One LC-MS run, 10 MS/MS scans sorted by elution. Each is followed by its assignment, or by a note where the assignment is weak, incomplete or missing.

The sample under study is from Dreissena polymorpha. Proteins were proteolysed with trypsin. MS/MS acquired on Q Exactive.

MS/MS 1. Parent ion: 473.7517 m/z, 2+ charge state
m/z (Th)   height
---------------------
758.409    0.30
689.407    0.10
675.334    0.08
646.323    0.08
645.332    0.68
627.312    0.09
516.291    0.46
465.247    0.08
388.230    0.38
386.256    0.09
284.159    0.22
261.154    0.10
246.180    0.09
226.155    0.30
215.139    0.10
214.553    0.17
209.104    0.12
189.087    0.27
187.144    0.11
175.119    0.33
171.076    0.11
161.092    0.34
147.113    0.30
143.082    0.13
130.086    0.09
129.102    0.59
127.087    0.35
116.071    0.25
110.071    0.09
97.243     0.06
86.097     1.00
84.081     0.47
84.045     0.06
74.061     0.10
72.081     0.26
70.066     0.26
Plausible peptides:
1. STLEQGGVR | 95%
Calculated monoisotopic mass: 945.4880 Da | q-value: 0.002 | Taxon: Dreissena polymorpha
Annotated peaks:
72.08: Imm-V
74.06: Imm-T
84.05: Imm-E-18
86.10: Imm-L/I
161.09: a2
171.08: b2-18
175.12: y1
187.14: int. TL-28
189.09: b2
215.14: int. TL
284.16: b3-18
388.23: y4
516.29: y5
645.33: y6
758.41: y7

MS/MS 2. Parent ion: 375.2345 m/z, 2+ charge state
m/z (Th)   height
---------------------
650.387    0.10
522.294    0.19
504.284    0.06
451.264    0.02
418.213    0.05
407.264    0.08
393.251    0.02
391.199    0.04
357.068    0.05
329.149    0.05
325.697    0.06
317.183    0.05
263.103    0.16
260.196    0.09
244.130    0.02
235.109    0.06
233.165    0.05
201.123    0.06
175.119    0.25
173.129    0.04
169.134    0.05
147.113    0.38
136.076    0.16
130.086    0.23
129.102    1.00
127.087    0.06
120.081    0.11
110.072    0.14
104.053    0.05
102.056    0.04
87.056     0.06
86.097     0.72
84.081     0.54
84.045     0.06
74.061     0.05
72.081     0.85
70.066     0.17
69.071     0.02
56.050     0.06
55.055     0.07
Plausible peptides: no confident match

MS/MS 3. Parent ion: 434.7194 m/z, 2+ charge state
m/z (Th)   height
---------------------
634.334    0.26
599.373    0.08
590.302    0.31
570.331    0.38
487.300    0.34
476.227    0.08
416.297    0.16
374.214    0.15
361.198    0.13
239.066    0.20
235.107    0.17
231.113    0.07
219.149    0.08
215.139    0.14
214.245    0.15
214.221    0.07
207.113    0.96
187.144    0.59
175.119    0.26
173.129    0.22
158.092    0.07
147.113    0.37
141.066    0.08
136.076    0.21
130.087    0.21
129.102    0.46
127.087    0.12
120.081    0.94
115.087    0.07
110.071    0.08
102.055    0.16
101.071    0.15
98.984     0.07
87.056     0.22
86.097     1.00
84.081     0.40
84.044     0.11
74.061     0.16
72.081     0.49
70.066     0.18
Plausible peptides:
1. SFM(+15.99)IQAR | 55%
2. anything else | 45%
Annotated peaks:
84.04: Imm-Q-17
86.10: Imm-L/I
101.07: Imm-Q
120.08: Imm-F
158.09: y1-17
175.12: y1
207.11: a2
235.11: b2
374.21: y3
487.30: y4
570.33: y5-64
634.33: y5

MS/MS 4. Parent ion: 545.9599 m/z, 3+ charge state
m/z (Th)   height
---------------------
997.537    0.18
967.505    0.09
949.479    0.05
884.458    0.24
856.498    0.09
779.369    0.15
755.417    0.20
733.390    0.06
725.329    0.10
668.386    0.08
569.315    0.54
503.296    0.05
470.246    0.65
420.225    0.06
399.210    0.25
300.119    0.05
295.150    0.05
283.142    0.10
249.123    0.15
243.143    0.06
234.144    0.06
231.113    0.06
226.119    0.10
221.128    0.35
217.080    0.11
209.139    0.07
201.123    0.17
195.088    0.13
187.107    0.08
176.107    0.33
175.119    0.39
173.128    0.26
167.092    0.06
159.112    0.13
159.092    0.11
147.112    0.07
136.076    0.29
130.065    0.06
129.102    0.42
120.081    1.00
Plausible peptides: no reliable match
Several fragments fit a peptide of similar m/z: FTFNKLESVVASHR/3 at m/z 545.63, with y1 175.12, b2 249.12, y3 399.21, y4 470.25, y5 569.32, y6 668.39, y7 755.42, y8 884.46, y9 997.54

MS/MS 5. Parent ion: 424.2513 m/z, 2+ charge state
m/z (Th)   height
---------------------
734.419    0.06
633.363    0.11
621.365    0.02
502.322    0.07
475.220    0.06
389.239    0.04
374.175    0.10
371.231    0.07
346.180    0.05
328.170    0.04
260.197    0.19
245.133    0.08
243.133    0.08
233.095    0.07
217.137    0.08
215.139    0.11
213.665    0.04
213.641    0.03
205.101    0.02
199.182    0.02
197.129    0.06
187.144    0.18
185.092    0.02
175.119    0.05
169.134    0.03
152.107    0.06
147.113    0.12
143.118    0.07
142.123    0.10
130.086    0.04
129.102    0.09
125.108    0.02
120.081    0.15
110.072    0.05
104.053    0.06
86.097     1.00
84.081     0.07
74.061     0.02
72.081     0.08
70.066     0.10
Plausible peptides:
1. LTMLEIK | 95%
Calculated monoisotopic mass: 846.4885 Da | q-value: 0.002
Annotated peaks:
74.06: Imm-T
84.08: Imm-K-17
86.10: Imm-L/I
104.05: Imm-M
129.10: y1-18
130.09: y1-17
147.11: y1
187.14: a2
197.13: b2-18
205.10: int. TM-28
215.14: b2
217.14: int. ML-28
233.10: int. TM
243.13: int. LE
245.13: int. ML
260.20: y2
328.17: b3-18
346.18: b3
371.23: y3-18
374.18: int. MLE
389.24: y3
475.22: int. TMLE
502.32: y4
633.36: y5
734.42: y6

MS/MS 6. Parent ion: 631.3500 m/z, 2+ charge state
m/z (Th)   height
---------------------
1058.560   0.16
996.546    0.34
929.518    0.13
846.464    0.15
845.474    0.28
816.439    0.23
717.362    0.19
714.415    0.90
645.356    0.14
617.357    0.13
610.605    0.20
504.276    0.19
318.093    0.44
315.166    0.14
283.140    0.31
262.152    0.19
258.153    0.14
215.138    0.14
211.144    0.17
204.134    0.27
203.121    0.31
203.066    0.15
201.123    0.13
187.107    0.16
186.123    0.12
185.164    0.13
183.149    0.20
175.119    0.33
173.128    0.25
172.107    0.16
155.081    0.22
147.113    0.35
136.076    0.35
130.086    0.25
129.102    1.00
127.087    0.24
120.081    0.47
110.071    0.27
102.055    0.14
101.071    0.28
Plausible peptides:
1. RGDFGIAVLEGK | 90%
Calculated monoisotopic mass: 1260.6826 Da | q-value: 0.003 | Taxon: Dreissena polymorpha
Annotated peaks:
102.06: Imm-E
120.08: Imm-F
129.10: y1-18
130.09: y1-17
147.11: y1
186.12: y2-18
187.11: y2-17
204.13: y2
315.17: y3-18
717.36: b7
816.44: b8
929.52: b9
1058.56: b10
Looks chimeric with: TKYSTLTVPGQPLLESR/3 at m/z 630.68, with y1 175.12, y2 262.15, y4 504.28, y5 617.36, y6 714.42, y9 996.55

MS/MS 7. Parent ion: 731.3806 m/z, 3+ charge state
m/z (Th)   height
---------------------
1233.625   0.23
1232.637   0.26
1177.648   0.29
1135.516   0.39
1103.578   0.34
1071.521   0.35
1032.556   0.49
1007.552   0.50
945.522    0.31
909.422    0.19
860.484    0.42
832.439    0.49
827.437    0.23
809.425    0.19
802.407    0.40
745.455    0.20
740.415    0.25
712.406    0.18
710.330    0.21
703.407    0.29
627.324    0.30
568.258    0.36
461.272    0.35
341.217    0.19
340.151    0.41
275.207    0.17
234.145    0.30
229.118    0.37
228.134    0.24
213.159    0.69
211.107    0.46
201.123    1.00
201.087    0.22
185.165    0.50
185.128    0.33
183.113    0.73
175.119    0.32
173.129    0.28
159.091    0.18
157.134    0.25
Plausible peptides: no reliable match
Several fragments fit a peptide of similar m/z: EVEASLEEINISK/2 at m/z 730.88, with b2 229.12, y2 234.15, y4 461.27, y7 832.44, y8 945.52, y9 1032.56, y11 1232.64

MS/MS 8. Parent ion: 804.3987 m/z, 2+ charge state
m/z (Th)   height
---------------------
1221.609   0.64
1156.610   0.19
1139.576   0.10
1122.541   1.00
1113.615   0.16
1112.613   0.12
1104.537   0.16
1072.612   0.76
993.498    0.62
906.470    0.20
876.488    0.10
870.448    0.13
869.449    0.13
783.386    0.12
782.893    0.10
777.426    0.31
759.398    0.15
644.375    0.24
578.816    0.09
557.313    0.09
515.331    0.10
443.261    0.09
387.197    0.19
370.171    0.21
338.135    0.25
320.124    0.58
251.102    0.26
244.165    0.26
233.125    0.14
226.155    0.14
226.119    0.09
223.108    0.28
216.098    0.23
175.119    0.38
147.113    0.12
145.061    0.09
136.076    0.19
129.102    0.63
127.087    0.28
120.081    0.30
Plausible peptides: unidentified

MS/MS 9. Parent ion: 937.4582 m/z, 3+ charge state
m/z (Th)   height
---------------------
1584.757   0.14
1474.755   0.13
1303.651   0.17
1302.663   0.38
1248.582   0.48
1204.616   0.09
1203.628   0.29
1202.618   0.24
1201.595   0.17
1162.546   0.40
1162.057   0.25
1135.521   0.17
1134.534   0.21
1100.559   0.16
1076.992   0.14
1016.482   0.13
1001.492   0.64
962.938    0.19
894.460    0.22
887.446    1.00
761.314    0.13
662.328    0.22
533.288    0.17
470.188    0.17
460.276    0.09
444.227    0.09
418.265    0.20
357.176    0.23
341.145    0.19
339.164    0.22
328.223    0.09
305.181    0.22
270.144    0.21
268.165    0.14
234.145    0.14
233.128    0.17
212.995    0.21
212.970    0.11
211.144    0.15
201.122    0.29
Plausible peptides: no peptide assigned

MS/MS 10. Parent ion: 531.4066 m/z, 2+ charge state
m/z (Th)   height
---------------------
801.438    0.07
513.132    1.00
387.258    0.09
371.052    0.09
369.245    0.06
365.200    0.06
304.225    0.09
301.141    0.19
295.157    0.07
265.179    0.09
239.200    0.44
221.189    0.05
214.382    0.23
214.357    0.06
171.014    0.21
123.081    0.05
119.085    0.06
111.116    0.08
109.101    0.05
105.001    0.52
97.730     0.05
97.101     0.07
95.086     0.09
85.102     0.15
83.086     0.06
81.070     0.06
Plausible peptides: no confident match